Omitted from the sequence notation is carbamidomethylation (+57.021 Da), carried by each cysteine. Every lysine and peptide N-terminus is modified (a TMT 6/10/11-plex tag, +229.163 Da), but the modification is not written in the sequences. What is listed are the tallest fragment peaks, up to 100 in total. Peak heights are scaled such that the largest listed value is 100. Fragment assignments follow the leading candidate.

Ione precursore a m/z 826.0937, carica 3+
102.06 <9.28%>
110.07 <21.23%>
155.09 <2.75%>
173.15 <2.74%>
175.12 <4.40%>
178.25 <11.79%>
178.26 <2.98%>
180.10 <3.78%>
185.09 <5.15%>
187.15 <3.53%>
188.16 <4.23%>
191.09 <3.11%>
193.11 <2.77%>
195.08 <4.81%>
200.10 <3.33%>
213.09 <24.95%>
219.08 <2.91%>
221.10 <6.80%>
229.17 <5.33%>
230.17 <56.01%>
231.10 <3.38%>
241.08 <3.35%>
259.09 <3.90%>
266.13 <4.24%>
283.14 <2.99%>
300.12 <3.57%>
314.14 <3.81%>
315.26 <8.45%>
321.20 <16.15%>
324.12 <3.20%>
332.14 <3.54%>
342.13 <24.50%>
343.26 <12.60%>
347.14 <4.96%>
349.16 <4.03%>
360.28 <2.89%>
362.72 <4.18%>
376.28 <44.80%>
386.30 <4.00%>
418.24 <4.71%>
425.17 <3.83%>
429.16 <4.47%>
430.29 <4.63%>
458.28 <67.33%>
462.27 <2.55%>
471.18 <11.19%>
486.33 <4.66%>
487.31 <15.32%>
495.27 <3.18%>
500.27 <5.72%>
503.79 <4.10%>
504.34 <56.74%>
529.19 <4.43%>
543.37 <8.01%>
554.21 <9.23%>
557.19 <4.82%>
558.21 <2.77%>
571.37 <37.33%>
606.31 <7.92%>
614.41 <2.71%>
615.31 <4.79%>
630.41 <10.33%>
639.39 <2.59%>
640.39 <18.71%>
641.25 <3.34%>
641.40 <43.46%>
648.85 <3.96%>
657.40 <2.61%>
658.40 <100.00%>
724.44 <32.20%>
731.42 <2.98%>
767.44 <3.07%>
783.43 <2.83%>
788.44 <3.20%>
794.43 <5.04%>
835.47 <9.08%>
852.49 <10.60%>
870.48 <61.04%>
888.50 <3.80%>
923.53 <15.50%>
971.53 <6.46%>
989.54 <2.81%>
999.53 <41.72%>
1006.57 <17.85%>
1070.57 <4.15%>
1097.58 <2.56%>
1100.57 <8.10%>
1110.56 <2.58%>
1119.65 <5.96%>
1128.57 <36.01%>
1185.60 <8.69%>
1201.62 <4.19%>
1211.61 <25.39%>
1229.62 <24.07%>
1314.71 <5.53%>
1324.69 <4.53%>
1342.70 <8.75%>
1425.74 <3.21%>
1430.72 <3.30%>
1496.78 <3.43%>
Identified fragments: [(102.06, "imm E"), (110.07, "imm H"), (185.09, "int. SP"), (191.09, "int. M(+15.99)A-CO"), (200.10, "int. AQ"), (213.09, "int. PD"), (219.08, "int. M(+15.99)A"), (230.17, "whole tag"), (231.10, "int. ET"), (241.08, "int. EE-H2O"), (259.09, "int. EE"), (266.13, "int. HQ"), (300.12, "int. SPD"), (315.26, "a1"), (321.20, "y3++"), (324.12, "int. PDE-H2O"), (342.13, "int. PDE"), (343.26, "b1"), (347.14, "int. M(+15.99)AQ"), (376.28, "y1"), (429.16, "int. SPDE"), (430.29, "a2"), (458.28, "b2"), (471.18, "int. PDEE"), (486.33, "y2-H2O"), (487.31, "y2-NH3"), (504.34, "y2"), (543.37, "a3"), (571.37, "b3"), (630.41, "a4"), (640.39, "b4-H2O"), (641.40, "y3"), (658.40, "b4"), (724.44, "y4-CH4SO"), (788.44, "y4"), (852.49, "y5-CH4SO"), (870.48, "b6"), (923.53, "y6-CH4SO"), (971.53, "a7"), (999.53, "b7"), (1070.57, "y7-CH4SO"), (1100.57, "a8"), (1110.56, "b8-H2O"), (1128.57, "b8"), (1201.62, "a9"), (1211.61, "b9-H2O"), (1229.62, "b9"), (1314.71, "a10"), (1324.69, "b10-H2O"), (1342.70, "b10"), (1425.74, "b11-CH4SO"), (1496.78, "b12-CH4SO")]
First choice: LDISPDEETLM(+15.99)AQM(+15.99)HQK
Confidence in the match: 99%
Runners-up: -
Chemical formula: C99[13C]8H176N24[15N]2O36S2
Calculated monoisotopic mass: 2475.2391 Da
Bonds covered: 13 of 16
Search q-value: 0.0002
Species: Desulfitobacterium hafniense
Neutral mass: 2475.259 Da

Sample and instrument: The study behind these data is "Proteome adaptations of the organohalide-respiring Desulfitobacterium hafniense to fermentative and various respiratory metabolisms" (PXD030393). This one is from Desulfitobacterium hafniense DCB-2. Sample conditions: strain: DCB-2; material: cells; extract: OFF-Gel peptide fraction; fraction: 01. For digestion, trypsin was used. Instrument: Orbitrap Fusion Lumos, HCD.